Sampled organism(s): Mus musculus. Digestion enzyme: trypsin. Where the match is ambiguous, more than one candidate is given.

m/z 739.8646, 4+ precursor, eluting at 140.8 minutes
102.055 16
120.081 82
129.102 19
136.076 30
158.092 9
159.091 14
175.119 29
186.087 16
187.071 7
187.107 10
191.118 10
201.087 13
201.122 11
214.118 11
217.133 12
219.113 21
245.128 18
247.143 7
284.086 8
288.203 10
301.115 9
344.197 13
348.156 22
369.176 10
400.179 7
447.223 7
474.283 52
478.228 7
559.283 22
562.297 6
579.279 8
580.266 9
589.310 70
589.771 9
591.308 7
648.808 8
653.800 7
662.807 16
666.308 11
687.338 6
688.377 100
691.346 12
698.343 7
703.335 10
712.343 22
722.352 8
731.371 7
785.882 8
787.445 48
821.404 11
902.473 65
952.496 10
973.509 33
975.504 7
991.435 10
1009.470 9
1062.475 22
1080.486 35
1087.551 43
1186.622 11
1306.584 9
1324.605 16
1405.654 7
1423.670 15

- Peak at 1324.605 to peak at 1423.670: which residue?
  The difference is 99.065, which corresponds to valine (V), residue mass 99.068.

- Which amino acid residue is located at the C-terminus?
  Arginine (R)

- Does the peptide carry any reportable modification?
  The answer is no.

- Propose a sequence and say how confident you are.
  EGDLSTKYDAPFVFAEVNADVVDWIR - 99%

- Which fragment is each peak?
  102.055 -> a1, 120.081 -> immonium F, 136.076 -> immonium Y, 158.092 -> y1-NH3, 159.091 -> immonium W, 175.119 -> y1, 186.087 -> int. NA, 187.071 -> b2, 191.118 -> int. FA-CO, 201.087 -> int. AE, 201.122 -> int. LS, 214.118 -> int. VN, 217.133 -> int. PF-CO, 219.113 -> int. FA, 245.128 -> int. PF, 247.143 -> int. FV, 284.086 -> b3-H2O, 288.203 -> y2, 301.115 -> int. NAD, 344.197 -> int. PFV, 348.156 -> int. FAE, 447.223 -> int. VFAE, 474.283 -> y3, 478.228 -> int. KYDA, 580.266 -> b11-H2O++, 589.310 -> y4, 653.800 -> b12-H2O++, 662.807 -> b12++, 688.377 -> y5, 691.346 -> int. PFVFAE, 703.335 -> b13-H2O++, 712.343 -> b13++, 785.882 -> b14++, 787.445 -> y6, 902.473 -> y7, 973.509 -> y8, 991.435 -> b9-H2O, 1062.475 -> b10-H2O, 1080.486 -> b10, 1087.551 -> y9, 1186.622 -> y10, 1306.584 -> b12-H2O, 1324.605 -> b12, 1405.654 -> b13-H2O, 1423.670 -> b13

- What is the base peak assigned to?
  The identity of the m/z 688.377 peak is y5: the last 5 residues (VDWIR), charge 1+.

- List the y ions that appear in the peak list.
  y1, y2, y3, y4, y5, y6, y7, y8, y9 and y10.

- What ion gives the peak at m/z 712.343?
  What appears at m/z 712.343 is b13++, namely the first 13 residues (EGDLSTKYDAPFV), charge 2+.

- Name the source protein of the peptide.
  Protein-glutamine gamma-glutamyltransferase 2 (Tgm2, P21981), residues 381 to 406.